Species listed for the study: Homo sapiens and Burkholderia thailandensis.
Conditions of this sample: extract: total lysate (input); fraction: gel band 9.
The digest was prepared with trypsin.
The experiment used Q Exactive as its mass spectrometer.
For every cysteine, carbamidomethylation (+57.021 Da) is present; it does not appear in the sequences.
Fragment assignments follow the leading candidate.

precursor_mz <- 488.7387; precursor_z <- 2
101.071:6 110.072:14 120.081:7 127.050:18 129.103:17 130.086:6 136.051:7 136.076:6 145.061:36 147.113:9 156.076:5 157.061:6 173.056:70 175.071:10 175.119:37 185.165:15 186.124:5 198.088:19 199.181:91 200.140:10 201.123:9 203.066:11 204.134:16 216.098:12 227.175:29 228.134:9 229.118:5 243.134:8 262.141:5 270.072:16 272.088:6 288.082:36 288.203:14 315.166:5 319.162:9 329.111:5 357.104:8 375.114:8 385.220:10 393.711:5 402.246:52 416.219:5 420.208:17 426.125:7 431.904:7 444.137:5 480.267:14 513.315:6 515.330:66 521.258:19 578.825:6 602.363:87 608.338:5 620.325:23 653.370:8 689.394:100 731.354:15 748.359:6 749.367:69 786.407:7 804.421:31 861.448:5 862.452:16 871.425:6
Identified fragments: y1 +R at 175.119, y2 +I at 288.203, y3 +N at 402.246, y4 +I at 515.330, y5 +S at 602.363, y6 +S at 689.394, y7 +D at 804.421, y8 +G at 861.448, b2 +DG at 173.056, b3 +D at 288.082, b4 +S at 375.114, y3-NH3 at 385.220, y7-H2O at 786.407, y7-H2O(2+) at 393.711, b3-H2O at 270.072, b4-H2O at 357.104, b5-H2O at 444.137, a2 at 145.061, internal-SS-H2O at 157.061, internal-SS at 175.071, internal-IN-CO at 200.140, internal-SI at 201.123, internal-DS at 203.066, internal-IN at 228.134, internal-SIN at 315.166
Rank 1: DGDSSINIR (almost certain)
Mods: none; Molecular formula: C38H65N13O17; Share of listed intensity explained: 54%; Bonds covered: 8 of 8; Organism: Burkholderia thailandensis; Residues whose order the peaks leave open: none